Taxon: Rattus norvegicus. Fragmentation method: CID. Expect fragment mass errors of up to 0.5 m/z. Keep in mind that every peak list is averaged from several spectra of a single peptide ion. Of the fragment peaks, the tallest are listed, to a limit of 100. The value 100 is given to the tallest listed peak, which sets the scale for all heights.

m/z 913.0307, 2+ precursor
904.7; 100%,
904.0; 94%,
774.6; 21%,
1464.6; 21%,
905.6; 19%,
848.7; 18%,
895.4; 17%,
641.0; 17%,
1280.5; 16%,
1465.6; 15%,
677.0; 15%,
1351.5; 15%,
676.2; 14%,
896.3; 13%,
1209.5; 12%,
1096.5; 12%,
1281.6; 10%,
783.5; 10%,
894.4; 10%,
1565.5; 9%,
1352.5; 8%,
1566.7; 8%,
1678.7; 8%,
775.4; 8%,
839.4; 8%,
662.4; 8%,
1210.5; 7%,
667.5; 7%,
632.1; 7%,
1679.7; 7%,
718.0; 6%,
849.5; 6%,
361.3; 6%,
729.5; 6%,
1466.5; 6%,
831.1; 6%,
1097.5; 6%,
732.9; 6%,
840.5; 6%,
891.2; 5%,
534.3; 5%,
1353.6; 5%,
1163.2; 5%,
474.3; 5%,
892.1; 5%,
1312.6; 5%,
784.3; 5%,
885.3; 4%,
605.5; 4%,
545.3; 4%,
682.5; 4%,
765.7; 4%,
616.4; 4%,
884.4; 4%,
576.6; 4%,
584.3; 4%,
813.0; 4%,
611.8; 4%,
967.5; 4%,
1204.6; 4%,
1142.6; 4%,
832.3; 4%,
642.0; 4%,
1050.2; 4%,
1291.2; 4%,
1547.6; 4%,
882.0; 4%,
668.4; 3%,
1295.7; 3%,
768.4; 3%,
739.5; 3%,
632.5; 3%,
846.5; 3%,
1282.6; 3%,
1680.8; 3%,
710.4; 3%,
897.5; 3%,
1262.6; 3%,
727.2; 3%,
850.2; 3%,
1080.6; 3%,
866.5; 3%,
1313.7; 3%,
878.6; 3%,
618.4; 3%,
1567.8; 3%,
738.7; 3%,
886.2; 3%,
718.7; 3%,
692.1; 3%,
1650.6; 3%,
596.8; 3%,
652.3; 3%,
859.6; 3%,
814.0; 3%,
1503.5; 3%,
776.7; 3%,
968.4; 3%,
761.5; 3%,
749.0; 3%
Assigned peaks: [(474.3, "y4"), (545.3, "y5"), (616.4, "y6"), (641.0, "b12(2+)"), (676.2, "b13(2+)"), (729.5, "y7"), (783.5, "b15(2+)"), (848.7, "y16(2+)"), (904.0, "parent-H2O(2+)"), (904.7, "parent-NH3(2+)"), (967.5, "b9"), (1096.5, "b10"), (1097.5, "b10 13C"), (1142.6, "y10"), (1209.5, "b11"), (1210.5, "b11 13C"), (1262.6, "b12-H2O"), (1280.5, "b12"), (1281.6, "b12 13C"), (1312.6, "y12"), (1313.7, "y12 13C"), (1351.5, "b13"), (1352.5, "b13 13C"), (1464.6, "b14"), (1465.6, "b14 13C"), (1547.6, "b15-H2O"), (1565.5, "b15"), (1566.7, "b15 13C")]
What it could be:
1. EAQLAGLRQELAALTLK: 0.99
Explained intensity: 54% | Cleavages seen: 10 of 16